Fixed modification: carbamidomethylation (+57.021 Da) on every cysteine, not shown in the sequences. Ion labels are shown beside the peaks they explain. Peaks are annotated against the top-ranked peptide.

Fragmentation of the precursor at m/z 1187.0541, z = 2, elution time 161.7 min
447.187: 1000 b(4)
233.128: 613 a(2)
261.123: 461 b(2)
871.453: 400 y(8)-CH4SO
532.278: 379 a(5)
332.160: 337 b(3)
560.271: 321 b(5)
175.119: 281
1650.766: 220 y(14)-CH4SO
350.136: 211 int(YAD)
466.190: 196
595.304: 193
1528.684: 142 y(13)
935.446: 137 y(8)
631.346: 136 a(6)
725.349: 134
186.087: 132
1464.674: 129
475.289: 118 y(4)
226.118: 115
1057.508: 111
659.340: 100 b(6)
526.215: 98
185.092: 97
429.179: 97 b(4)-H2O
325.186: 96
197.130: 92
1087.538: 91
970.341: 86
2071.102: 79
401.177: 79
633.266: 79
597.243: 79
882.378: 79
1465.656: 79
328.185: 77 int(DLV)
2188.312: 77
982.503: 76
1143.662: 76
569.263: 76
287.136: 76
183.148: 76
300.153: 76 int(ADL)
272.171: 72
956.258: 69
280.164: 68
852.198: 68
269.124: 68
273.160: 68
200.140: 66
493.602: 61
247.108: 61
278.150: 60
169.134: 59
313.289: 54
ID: PYADLVWFETSEPSM(ox)EEAKK [0.90]
PTMs: oxidation on M15; Molecular formula: C107H157N23O36S; Observed mass: 2372.094 Da; Peptide ends: one end was not made by the enzyme; Residues the ladder does not order: P1-Y2, F8-E12, P13-E16, E17-K20

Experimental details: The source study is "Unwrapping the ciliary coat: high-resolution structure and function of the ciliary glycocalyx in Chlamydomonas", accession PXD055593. The analysed material came from Chlamydomonas reinhardtii. Recorded for this sample: strain: M32; genotype: wild type; material: isolated cilia. Proteolysis: trypsin. Acquisition: HCD on Q Exactive HF.